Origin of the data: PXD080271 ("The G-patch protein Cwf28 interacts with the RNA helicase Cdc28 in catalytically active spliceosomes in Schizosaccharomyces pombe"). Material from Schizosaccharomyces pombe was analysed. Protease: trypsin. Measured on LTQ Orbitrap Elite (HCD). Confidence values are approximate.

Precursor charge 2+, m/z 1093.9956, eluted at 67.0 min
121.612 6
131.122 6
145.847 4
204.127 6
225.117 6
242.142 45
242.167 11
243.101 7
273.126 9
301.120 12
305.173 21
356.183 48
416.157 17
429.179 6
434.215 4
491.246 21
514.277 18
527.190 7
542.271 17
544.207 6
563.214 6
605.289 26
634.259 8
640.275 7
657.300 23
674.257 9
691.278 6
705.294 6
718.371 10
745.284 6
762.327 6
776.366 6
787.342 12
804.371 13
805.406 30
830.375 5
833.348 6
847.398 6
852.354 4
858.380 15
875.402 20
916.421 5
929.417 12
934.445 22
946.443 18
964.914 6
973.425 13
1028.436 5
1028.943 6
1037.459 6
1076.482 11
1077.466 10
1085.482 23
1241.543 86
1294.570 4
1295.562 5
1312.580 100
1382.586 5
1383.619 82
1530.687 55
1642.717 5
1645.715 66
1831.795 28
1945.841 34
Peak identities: y5 (491.246), y6 (605.289), y7 (718.371), y8 (805.406), y9 (934.445), y11 (1241.543), y12 (1312.580), y13 (1383.619), y14 (1530.687), y15 (1645.715), y16 (1831.795), y17 (1945.841), y17^2+ (973.425), y18^2+ (1037.459), b4 (542.271), b5 (657.300), b6 (804.371), b7 (875.402), b8 (946.443), b11 (1382.586), y12-18 (1294.570), y12-17 (1295.562), y17-17^2+ (964.914), y18-18^2+ (1028.436), y18-17^2+ (1028.943), b5-17 (640.275), b6-17 (787.342), b7-17 (858.380), b8-17 (929.417), b9-17 (1076.482), a4 (514.277), parent-17^2+ (1085.482), internal-NWD (416.157)
Peptide call: IQNWDFAAFC(+57.02)ESLNGETGK
Assignment confidence: firm
Mods: carbamidomethylation on C10
Formula: C96H139N25O32S
Calculated monoisotopic mass: 2185.9739 Da
Backbone bonds with an ion: 13 of 18
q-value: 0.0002
Protein match: Probable pyruvate decarboxylase Pdc101 (pdc101, Q92345)
Location: 490-508
Organism: Schizosaccharomyces pombe
Precursor neutral mass: 2185.977 Da
Residues the ladder does not order: F9-C10, G15-K19